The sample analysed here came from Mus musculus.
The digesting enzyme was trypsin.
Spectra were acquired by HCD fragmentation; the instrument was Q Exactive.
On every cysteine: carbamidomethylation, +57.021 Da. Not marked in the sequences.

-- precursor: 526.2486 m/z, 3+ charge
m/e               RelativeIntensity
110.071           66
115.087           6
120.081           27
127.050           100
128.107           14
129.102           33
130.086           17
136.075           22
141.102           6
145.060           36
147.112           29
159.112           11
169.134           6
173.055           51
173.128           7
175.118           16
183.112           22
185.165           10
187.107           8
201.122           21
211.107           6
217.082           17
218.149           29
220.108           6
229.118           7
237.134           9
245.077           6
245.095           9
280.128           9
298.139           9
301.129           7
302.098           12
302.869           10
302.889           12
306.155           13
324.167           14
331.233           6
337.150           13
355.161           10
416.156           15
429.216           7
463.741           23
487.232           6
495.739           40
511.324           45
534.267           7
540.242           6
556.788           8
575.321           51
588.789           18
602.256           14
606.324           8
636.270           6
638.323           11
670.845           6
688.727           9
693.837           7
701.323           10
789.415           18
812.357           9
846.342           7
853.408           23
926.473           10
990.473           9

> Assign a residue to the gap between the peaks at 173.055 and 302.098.
That is a gap of 129.043, so it matches glutamate (E) (residue mass 129.043).

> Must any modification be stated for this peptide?
Yes - oxidation on M11.

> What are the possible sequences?
GDEVSVHYDPM[+15.9949]IAK, probability 98%

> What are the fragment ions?
110.071 → H immonium
129.102 → y(1)-H2O
130.086 → y(1)-NH3
136.075 → Y immonium
145.060 → a(2)
147.112 → y(1)
159.112 → internal-VS-CO
173.055 → b(2)
187.107 → internal-VS
201.122 → y(2)-NH3
211.107 → internal-EV-H2O
217.082 → internal-DE-CO
218.149 → y(2)
229.118 → internal-EV
237.134 → internal-VH
245.077 → internal-DE
245.095 → internal-PM[+15.9949]
301.129 → internal-HY
302.098 → b(3)
306.155 → internal-SVH-H2O
324.167 → internal-SVH
331.233 → y(3)
416.156 → internal-HYD
429.216 → internal-PM[+15.9949]IA
463.741 → y(8)-CH4SO^2
487.232 → internal-SVHY
495.739 → y(8)^2
511.324 → y(5)-CH4SO
556.788 → y(10)-CH4SO^2
575.321 → y(5)
588.789 → y(10)^2
606.324 → y(11)-CH4SO^2
638.323 → y(11)^2
693.837 → y(12)-H2O^2
789.415 → y(7)-CH4SO
853.408 → y(7)
926.473 → y(8)-CH4SO
990.473 → y(8)

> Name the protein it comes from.
Methylcrotonoyl-CoA carboxylase subunit alpha, mitochondrial (Mccc1, Q99MR8), residues 419 to 432.

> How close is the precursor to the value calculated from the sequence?
Against the calculated m/z of 526.2486, the error is 0.0 ppm.